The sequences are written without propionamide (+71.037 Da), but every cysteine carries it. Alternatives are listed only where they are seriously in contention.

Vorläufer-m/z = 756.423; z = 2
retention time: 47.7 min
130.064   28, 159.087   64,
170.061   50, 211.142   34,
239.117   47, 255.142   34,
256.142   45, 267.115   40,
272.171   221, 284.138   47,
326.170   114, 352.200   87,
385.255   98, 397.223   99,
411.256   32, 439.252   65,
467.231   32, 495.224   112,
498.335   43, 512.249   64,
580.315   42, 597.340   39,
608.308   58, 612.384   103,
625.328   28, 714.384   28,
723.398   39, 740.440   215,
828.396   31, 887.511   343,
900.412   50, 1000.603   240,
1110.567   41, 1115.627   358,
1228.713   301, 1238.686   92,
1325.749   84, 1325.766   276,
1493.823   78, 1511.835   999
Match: WPIDLFQNLLPR 0.99
Chemical formula: C73H110N18O17
Monoisotopic mass: 1510.8296 Da
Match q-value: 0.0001
Measured neutral mass: 1510.831 Da
Stretches of unproven order: P11-R12
Peaks accounted for: {"y2": 272.17, "y3": 385.26, "y4": 498.34, "y5": 612.38, "y6": 740.44, "y7": 887.51, "y8": 1000.60, "y9": 1115.63, "y10": 1228.71, "y11": 1325.75, "b2": 284.14, "b3": 397.22, "b4": 512.25, "b5": 625.33, "y2-NH3": 255.14, "b9-NH3": 1110.57, "a2": 256.14, "a5": 597.34, "parent": 1511.84, "PI internal": 211.14, "PID internal": 326.17, "PIDL internal": 439.25, "PIDLFQ internal": 714.38}

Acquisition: The sample material stems from Dicentrarchus labrax. The study tests how high pressure processing (600 MPa, 25 °C, 5 min) affects the quality and shelf life of European sea bass fillets stored at 2 °C, compared with unprocessed control fillets. Label-free SWATH-MS proteomics was run on pooled myofibrillar and sarcoplasmic protein extracts from control and processed fillets after short-term and long-term storage. The sample: run type: pooled QC. Protein digestion was performed with trypsin. The mass spectrometer was TripleTOF 5600.